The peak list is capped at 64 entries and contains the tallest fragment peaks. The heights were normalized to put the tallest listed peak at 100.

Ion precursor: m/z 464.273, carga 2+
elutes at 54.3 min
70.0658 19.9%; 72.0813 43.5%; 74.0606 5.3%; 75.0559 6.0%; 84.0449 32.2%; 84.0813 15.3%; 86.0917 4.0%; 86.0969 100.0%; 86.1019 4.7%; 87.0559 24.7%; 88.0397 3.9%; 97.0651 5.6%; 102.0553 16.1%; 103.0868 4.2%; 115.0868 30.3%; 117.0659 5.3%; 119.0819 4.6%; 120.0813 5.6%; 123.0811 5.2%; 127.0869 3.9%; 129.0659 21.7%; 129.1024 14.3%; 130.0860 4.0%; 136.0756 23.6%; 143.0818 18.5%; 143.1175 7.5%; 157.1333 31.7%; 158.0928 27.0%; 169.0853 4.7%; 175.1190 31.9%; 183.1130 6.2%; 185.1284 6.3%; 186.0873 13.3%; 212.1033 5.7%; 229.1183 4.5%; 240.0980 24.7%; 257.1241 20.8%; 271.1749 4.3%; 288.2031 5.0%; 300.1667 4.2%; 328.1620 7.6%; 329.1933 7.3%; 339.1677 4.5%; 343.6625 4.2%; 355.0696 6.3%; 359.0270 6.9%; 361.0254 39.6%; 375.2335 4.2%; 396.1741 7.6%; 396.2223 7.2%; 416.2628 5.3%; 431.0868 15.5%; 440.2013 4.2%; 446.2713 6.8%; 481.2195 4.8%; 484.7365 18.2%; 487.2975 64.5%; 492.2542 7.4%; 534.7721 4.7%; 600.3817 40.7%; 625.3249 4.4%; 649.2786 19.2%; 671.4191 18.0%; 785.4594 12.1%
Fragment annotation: Q-NH3 immonium at 84.0449, L/I immonium at 86.0969, N immonium at 87.0559, a2 at 115.0868, b2 at 143.0818, AL-CO internal at 157.1333, y1-NH3 at 158.0928, y1 at 175.1190, AL internal at 185.1284, AN internal at 186.0873, b3-NH3 at 240.0980, b3 at 257.1241, y2-NH3 at 271.1749, y2 at 288.2031, a4 at 300.1667, b4 at 328.1620, y3 at 416.2628, y4 at 487.2975, y5 at 600.3817, y6 at 671.4191, y7 at 785.4594
Candidate sequences: {"AANALAQIR": "very high, 99%"}
Modified residues: none
Chemical formula: C39H70N14O12
Calculated mass: 926.5298 Da
Share of listed intensity explained: 56%
Backbone bonds with an ion: 7 of 8
From protein: Uncharacterized protein (CHLRE_09g398252v5, A0A2K3DES2)
Location: 63-71
Taxon: Chlamydomonas reinhardtii

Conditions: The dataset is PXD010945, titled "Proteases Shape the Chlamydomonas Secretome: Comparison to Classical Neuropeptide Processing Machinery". The sample was obtained from Chlamydomonas reinhardtii. Sample conditions: material: soluble secretome of mating gametes; extract: SDS-PAGE gel slice, tryptic digest. The proteins underwent trypsin digestion. Measurements were performed with Orbitrap Fusion as the instrument.